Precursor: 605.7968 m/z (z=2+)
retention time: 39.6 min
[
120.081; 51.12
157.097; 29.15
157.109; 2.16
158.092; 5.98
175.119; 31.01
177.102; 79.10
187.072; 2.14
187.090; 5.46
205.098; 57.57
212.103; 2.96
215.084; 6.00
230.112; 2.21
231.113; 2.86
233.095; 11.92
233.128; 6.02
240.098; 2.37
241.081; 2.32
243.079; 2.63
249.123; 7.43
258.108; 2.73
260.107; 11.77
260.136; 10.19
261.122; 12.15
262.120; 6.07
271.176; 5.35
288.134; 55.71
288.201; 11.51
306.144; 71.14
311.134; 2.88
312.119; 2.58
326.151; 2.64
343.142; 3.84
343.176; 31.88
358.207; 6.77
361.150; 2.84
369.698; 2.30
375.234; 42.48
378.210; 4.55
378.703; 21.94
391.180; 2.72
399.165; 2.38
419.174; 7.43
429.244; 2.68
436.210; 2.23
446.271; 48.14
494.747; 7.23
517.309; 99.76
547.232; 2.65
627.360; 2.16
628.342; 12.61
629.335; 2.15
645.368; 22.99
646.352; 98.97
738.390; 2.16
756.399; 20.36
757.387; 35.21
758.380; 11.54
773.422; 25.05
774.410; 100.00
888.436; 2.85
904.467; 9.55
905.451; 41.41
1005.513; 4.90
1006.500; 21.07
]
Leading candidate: GFTMQQ[Deamidated]AASLR (0.85); alternatively GFTMQ[Deamidated]QAASLR (0.15)
Calculated mass: 1209.5812 Da; Precursor mass error: -1.8 ppm; Source protein: Retinaldehyde-binding protein 1 (RLBP1, P12271); Protein positions: 206-216; Taxon: Homo sapiens
Marked peaks for the leading candidate: 120.081 -> Imm-F, 157.109 -> y1-H2O, 158.092 -> y1-NH3, 175.119 -> y1, 177.102 -> a2, 205.098 -> b2, 212.103 -> AAS-H2O internal, 215.084 -> TM-H2O internal, 230.112 -> AAS internal, 231.113 -> FT-H2O internal, 233.095 -> TM internal, 249.123 -> FT internal, 258.108 -> QQ[Deamidated] internal, 260.107 -> MQ internal, 271.176 -> y2-NH3, 288.134 -> b3-H2O, 288.201 -> y2, 306.144 -> b3, 343.142 -> TMQ-H2O internal, 358.207 -> y3-NH3, 361.150 -> TMQ internal, 375.234 -> y3, 378.703 -> y7-H2O 2+, 419.174 -> b4-H2O, 429.244 -> y4-NH3, 446.271 -> y4, 494.747 -> y9-H2O 2+, 517.309 -> y5, 547.232 -> b5-H2O, 628.342 -> y6-H2O, 646.352 -> y6, 756.399 -> y7-H2O, 757.387 -> y7-NH3, 774.410 -> y7, 905.451 -> y8, 1006.500 -> y9

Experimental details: The sample originates from Homo sapiens. Protease for the digest: trypsin. Dissociation method: HCD.